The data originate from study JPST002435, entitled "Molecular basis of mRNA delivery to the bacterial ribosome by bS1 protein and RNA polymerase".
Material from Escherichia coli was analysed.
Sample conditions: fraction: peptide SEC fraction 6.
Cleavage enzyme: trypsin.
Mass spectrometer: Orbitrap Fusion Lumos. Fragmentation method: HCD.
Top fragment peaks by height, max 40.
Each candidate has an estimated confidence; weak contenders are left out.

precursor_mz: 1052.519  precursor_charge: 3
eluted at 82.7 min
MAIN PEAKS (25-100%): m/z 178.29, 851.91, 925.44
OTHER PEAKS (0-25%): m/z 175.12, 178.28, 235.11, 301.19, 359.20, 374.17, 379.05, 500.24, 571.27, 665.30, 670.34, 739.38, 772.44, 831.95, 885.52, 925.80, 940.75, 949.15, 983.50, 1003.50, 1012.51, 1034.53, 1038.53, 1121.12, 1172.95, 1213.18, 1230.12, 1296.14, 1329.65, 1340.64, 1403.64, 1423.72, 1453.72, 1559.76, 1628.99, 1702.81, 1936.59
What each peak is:
- y3 +GPK, 301.19
- y7, 739.38
- y9 +GE, 925.44
- y10 +L, 1038.53
- y12 +YQ, 1329.65
- y15 +PFE, 1702.81
- y15(2+), 851.91
- b5, 500.24
- b6 +A, 571.27
- b7 +V, 670.34
- b10 +ALE, 983.50
- b13 +ENN, 1340.64
- b14 +I, 1453.72
- int PFE, 374.17
- int PFEYQ, 665.30
Possible peptides:
* AEADLAVALEENNIPFEYQLGEGAFYGPK (0.90)
Modifications: none
Chemical formula: C144H211N33O47
Monoisotopic mass: 3154.5135 Da
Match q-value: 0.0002
From protein: Threonine--tRNA ligase (thrS, Q8XE27)
Position in protein: 437-465
Taxon: Escherichia coli
Neutral mass: 3154.535 Da
Order not shown by the fragments: A1-L5, A8-E10, E11-N13, P15-E17, Y18-Q19, G21-E22, G23-Y26, G27-K29